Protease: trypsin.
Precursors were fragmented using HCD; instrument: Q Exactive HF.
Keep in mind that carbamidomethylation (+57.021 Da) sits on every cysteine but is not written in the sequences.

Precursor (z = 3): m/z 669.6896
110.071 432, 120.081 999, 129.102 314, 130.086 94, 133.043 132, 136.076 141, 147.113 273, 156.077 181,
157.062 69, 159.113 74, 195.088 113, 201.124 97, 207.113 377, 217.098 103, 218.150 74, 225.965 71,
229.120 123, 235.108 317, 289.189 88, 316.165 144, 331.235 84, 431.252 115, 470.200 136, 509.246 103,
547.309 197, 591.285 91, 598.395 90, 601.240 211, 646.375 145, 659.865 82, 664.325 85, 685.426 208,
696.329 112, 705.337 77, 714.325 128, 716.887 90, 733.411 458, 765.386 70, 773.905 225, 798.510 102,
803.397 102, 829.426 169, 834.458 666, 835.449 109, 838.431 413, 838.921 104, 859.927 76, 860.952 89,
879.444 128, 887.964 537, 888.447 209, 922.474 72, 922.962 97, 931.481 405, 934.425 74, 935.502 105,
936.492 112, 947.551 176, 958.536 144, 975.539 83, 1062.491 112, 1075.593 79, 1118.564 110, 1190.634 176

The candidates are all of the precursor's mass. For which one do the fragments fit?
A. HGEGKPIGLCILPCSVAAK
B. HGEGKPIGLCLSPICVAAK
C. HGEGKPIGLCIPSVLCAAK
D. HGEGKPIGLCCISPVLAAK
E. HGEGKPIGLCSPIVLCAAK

Select D (HGEGKPIGLCCISPVLAAK). The counts of b and y ions that match are 9 for A, 9 for B, 9 for C, 13 for D and 9 for E.

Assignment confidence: 0.99
Peak identities: 110.07 -> imm H; 129.10 -> y_1-H2O; 130.09 -> y_1-NH3; 133.04 -> imm C(cam); 147.11 -> y_1; 195.09 -> b_2; 201.12 -> y_2-NH3; 218.15 -> y_2; 289.19 -> y_3; 509.25 -> b_5; 598.40 -> y_6; 685.43 -> y_7; 696.33 -> b_13-H2O^2+; 705.34 -> b_13^2+; 798.51 -> y_8; 803.40 -> b_15^2+; 935.50 -> y_18^2+; 958.54 -> y_9; 1118.56 -> y_10